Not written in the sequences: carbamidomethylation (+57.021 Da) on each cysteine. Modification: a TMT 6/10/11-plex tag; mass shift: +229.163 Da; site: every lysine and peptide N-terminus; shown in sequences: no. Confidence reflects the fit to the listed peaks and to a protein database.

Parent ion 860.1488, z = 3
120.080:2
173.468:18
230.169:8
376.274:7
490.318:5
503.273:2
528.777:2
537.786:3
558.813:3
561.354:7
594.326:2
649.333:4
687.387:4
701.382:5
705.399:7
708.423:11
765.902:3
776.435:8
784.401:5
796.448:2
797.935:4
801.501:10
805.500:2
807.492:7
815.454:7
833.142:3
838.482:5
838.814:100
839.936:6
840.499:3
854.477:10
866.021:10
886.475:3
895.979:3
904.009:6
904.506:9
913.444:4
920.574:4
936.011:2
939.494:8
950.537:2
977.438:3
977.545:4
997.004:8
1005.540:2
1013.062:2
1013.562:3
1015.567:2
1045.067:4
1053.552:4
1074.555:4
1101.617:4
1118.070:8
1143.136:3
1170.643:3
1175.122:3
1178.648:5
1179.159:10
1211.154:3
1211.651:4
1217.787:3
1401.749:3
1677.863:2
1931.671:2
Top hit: M(+15.99)LNEDELRDALLLVFANK (confident)
Modifications: oxidation on M1; Formula: C109[13C]8H194N26[15N]2O34S; Calculated monoisotopic mass: 2577.4242 Da; Intensity explained: 51%; Bond coverage: 10 of 17; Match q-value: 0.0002; Organism: Chaetomium thermophilum; Observed mass: 2577.425 Da; Order taken from the database: L2-D5, L7-D9, A10-L12
Peak annotations:
120.080:2 imm(F)
173.468:18 none
230.169:8 cleaved tag
376.274:7 y1+
490.318:5 y2+
503.273:2 none
528.777:2 none
537.786:3 none
558.813:3 none
561.354:7 y3+
594.326:2 none
649.333:4 none
687.387:4 none
701.382:5 none
705.399:7 none
708.423:11 y4+
765.902:3 none
776.435:8 none
784.401:5 b5-CH4SO+
796.448:2 none
797.935:4 none
801.501:10 y12++
805.500:2 none
807.492:7 y5+
815.454:7 none
833.142:3 none
838.482:5 none
838.814:100 precursor-CH4SO+++
839.936:6 none
840.499:3 none
854.477:10 precursor-NH3+++
866.021:10 y13++
886.475:3 b13++
895.979:3 none
904.009:6 none
904.506:9 none
913.444:4 b6-CH4SO+
920.574:4 y6+
936.011:2 b14++
939.494:8 none
950.537:2 none
977.438:3 b6+
977.545:4 none
997.004:8 none
1005.540:2 none
1013.062:2 none
1013.562:3 none
1015.567:2 none
1045.067:4 b16++
1053.552:4 none
1074.555:4 none
1101.617:4 y17++
1118.070:8 none
1143.136:3 none
1170.643:3 none
1175.122:3 none
1178.648:5 none
1179.159:10 none
1211.154:3 none
1211.651:4 none
1217.787:3 y9+
1401.749:3 none
1677.863:2 none
1931.671:2 none

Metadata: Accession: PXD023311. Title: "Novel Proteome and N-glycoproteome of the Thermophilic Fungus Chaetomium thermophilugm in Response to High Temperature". The sample was taken from Thermochaetoides thermophila. Sample details: strain: CGMCC 3.17990; material: mycelium; medium: CCM medium; time: 3 days growth; temperature: 30, 50 and 55 °C mixed in one TMT set; fraction: 15. Proteins were digested with trypsin. Acquisition details: instrument Q Exactive Plus, fragmentation HCD.